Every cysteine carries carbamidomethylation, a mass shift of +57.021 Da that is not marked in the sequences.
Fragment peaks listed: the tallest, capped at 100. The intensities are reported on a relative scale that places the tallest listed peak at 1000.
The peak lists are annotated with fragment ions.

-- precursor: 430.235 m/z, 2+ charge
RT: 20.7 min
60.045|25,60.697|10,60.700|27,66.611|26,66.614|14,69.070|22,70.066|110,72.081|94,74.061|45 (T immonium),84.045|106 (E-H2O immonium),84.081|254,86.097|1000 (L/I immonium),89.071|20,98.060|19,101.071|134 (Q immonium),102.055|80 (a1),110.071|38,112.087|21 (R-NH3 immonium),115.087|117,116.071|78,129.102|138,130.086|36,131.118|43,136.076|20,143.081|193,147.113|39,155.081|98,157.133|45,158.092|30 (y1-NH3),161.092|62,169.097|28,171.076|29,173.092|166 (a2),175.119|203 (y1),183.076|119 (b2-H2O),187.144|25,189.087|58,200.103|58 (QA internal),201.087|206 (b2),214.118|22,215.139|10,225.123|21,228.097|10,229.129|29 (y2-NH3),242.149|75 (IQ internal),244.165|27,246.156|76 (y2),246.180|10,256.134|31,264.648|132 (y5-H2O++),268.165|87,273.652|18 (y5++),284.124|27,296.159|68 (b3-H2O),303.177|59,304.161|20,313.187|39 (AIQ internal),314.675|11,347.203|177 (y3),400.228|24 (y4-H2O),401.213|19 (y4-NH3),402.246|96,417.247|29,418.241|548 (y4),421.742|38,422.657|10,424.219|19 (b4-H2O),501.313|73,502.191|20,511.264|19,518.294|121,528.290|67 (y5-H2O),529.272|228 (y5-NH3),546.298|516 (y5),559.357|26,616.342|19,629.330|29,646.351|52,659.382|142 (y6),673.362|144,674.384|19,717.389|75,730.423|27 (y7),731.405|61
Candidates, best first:
- EAIQATAR	0.99
Calculated monoisotopic mass: 858.4559 Da | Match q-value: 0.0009 | Neutral mass: 858.455 Da | Order taken from the database: none

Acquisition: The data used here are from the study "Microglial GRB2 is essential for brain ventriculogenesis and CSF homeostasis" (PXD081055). This sample is of Mus musculus origin. Conditions of this sample: material: whole brain; genotype: microglia-specific Grb2 knockout (Cx3cr1-Cre Grb2 fl/fl); health: hydrocephalus. Proteins were digested with trypsin. The mass spectrometer used was Q Exactive Plus, with HCD as the fragmentation method.